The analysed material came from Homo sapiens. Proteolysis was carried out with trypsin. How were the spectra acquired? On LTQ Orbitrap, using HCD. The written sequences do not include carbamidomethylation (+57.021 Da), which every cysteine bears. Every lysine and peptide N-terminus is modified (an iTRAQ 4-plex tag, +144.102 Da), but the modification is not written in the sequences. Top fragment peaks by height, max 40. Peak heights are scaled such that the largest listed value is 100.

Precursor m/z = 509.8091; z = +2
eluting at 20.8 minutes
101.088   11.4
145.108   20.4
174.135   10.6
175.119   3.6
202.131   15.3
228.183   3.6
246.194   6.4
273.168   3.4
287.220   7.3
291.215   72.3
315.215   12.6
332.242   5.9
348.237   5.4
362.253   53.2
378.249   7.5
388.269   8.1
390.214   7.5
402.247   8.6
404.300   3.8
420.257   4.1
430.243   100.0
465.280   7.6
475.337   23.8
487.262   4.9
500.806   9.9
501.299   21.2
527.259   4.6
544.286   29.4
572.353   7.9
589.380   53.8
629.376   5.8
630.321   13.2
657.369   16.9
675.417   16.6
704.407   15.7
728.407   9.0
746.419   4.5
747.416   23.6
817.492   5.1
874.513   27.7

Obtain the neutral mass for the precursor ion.
By the relation M = (m/z − 1.00728) × 2, M is 1017.604 Da.

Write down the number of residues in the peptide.
7 residues in total.

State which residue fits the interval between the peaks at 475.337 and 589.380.
A gap of 114.043 fits asparagine (N), residue mass 114.043.

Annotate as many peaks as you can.
291.215 y1+
362.253 y2+
475.337 y3+
589.380 y4+
704.407 y5+
817.492 y6+
202.131 b1+
315.215 b2+
430.243 b3+
544.286 b4+
657.369 b5+
728.407 b6+
572.353 y4-NH3+
527.259 b4-NH3+
174.135 a1+
287.220 a2+
402.247 a3+
629.376 a5+
500.806 prec-H2O++
501.299 prec-NH3++
145.108 whole tag

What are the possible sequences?
GLN[Deamidated]NLAK - 99%

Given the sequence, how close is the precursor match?
With a calculated m/z of 509.8104, the error comes to -2.5 ppm.